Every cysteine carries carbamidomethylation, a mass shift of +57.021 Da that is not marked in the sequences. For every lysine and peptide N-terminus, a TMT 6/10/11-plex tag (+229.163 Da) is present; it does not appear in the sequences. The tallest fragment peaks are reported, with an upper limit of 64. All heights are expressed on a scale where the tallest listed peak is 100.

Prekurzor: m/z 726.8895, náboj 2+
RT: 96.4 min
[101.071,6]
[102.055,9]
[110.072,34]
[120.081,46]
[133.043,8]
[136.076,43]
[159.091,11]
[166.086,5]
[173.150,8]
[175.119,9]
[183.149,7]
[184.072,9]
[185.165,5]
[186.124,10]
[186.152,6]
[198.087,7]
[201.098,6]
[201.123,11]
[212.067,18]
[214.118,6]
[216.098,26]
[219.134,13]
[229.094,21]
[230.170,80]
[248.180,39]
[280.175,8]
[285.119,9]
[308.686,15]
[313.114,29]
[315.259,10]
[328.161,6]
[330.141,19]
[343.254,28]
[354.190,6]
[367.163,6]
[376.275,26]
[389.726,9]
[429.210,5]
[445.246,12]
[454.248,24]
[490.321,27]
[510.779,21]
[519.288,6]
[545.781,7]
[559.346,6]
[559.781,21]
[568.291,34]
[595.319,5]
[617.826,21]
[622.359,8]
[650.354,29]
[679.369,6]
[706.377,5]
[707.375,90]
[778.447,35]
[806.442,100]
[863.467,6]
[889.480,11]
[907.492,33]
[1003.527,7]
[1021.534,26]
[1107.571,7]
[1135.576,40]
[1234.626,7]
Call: LFCGVTNNVLS
Certainty: 99%
Alternatives: n/a
PTMs: only the fixed ones
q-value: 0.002
Protein: Complement factor I (CFI, A0A8I3Q318)
Species: Canis lupus
Peptide ends: one end was not made by the enzyme
Order not fixed by the main ion series: L10-S11
Fragment ions: 219.134 -> y2, 343.254 -> b1, 490.321 -> b2, 650.354 -> b3, 707.375 -> b4, 806.442 -> b5, 907.492 -> b6, 1021.534 -> b7, 1135.576 -> b8, 201.123 -> y2-H2O, 889.480 -> b6-H2O, 1003.527 -> b7-H2O, 315.259 -> a1, 622.359 -> a3, 778.447 -> a5, 186.124 -> internal NV-CO, 198.087 -> internal TN-H2O, 201.098 -> internal NN-CO, 214.118 -> internal NV, 216.098 -> internal TN, 229.094 -> internal NN, 328.161 -> internal NNV, 330.141 -> internal TNN, 429.210 -> internal VTNN, 120.081 -> imm F, 133.043 -> imm C(cam), 230.170 -> tag ion

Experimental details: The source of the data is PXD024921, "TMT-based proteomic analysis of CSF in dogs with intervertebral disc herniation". The sample is from Canis lupus familiaris. Recorded for this sample: material: cerebrospinal fluid; multiplexed groups: intervertebral disc herniation and healthy control, with pooled internal standard. Digestion protease: trypsin. The spectra were recorded on Q Exactive Plus.